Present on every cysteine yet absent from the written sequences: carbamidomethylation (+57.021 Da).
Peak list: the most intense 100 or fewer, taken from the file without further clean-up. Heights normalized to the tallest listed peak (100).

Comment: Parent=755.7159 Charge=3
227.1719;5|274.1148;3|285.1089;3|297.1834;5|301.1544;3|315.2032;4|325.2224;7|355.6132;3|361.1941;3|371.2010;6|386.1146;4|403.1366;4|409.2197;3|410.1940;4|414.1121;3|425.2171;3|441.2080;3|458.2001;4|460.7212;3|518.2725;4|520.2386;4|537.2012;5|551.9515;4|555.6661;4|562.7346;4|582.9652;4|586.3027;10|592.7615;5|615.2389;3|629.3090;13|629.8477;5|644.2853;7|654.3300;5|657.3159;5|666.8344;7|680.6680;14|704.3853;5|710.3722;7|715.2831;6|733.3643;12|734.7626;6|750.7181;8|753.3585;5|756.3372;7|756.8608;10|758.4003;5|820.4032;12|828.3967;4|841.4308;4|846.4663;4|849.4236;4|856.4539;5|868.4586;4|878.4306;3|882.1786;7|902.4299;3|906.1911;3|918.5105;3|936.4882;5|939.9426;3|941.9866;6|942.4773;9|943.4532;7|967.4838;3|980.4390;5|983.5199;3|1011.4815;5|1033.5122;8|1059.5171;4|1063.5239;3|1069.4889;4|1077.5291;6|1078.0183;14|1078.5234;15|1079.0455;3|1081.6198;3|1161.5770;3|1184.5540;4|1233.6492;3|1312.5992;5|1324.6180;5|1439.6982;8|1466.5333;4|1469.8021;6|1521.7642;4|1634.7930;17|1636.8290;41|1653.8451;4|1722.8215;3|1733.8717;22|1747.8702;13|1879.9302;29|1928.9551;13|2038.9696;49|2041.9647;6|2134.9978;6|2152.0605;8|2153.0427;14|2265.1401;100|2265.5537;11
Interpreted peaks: y4 586.3027, y5 733.3643, y6 820.4032, y7 980.4390, y9++ 592.7615, y10 1312.5992, y13 1636.8290, y16 2038.9696, y17 2152.0605, b2 227.1719, b5 629.3090, b9 1081.6198, y12-H2O 1521.7642, y14-NH3 1747.8702, y16-NH3++ 1011.4815, y17-NH3 2134.9978, b8-NH3 936.4882, parent 2265.1401, PVK internal 325.2224
Sequence: IICNQPVKKGFCSFTFYR (0.99)
Mods: only the fixed ones
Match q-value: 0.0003
From protein: KUNITZ5 (Spint5, Q32ZM2)
Species: Mus musculus
Neutral mass: 2264.126 Da
Residues whose order the peaks leave open: C3-Q5, P6-K8, G10-F11, T15-R18

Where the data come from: Origin (species): Mus musculus. Experimental condition: material: sperm from caudal epididymis; time: 8 weeks old; multiplexed genotypes: Tmem232 knockout and wild type. Protein cleavage by trypsin. Acquisition instrument: timsTOF Pro. The software merged each recognised isotope cluster into one peak at charge 1.